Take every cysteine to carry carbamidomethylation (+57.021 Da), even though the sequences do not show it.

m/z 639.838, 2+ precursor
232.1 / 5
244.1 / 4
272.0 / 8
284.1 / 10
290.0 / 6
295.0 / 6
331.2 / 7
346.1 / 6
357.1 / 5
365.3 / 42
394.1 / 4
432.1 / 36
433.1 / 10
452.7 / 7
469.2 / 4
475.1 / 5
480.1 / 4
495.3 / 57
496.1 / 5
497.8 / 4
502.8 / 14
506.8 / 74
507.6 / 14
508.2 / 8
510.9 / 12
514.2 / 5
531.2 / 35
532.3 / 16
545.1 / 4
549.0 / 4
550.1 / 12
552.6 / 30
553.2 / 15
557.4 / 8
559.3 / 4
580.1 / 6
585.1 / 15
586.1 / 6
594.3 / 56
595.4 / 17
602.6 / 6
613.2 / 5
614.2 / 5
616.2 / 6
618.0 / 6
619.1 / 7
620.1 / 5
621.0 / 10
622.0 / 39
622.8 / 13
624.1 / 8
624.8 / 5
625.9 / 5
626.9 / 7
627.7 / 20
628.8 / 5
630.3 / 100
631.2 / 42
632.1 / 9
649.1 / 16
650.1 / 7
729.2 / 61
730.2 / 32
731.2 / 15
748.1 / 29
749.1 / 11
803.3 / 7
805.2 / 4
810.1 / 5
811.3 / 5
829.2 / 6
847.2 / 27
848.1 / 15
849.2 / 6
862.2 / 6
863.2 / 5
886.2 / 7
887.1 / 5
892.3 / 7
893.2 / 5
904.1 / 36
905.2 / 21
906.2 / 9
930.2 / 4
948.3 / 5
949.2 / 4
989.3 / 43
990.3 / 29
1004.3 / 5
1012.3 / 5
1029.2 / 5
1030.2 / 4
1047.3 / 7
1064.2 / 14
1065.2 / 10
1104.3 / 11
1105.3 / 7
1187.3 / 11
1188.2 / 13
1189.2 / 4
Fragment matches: y2 at 232.1; b3-H2O at 272.0; b3 at 290.0; y3 at 331.2; y7++ at 365.3; y4 at 432.1; y4 isotope at 433.1; y9++ at 495.3; y5 at 531.2; y5 isotope at 532.3; b5 at 550.1; y10++ at 552.6; y6-NH3 at 613.2; y6 at 630.3; b6 at 649.1; b6 isotope at 650.1; y7 at 729.2; y7 isotope at 730.2; b7 at 748.1; b7 isotope at 749.1; b8-H2O at 829.2; b8 at 847.2; b8 isotope at 848.1; y8 at 892.3; y8 isotope at 893.2; b9 at 948.3; b9 isotope at 949.2; y9 at 989.3; y9 isotope at 990.3; b10-H2O at 1029.2; b10-H2O isotope at 1030.2; b10 at 1047.3; b11 or y10 at 1104.3
Candidate: SSDPYVVVTVGR
Conf.: secure, 99%
Alternatives: nothing close
Modifications: none
Backbone bonds with an ion: 9 of 11
Order taken from the database: G11-R12

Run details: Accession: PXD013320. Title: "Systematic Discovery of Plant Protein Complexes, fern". The sample material stems from Ceratopteris richardii. Experimental condition: run type: fraction series; material: frond extract; extract: native extract, size exclusion chromatography. Protease used: trypsin. The spectra were recorded on Orbitrap Fusion. Fragment tolerance: 0.5 m/z.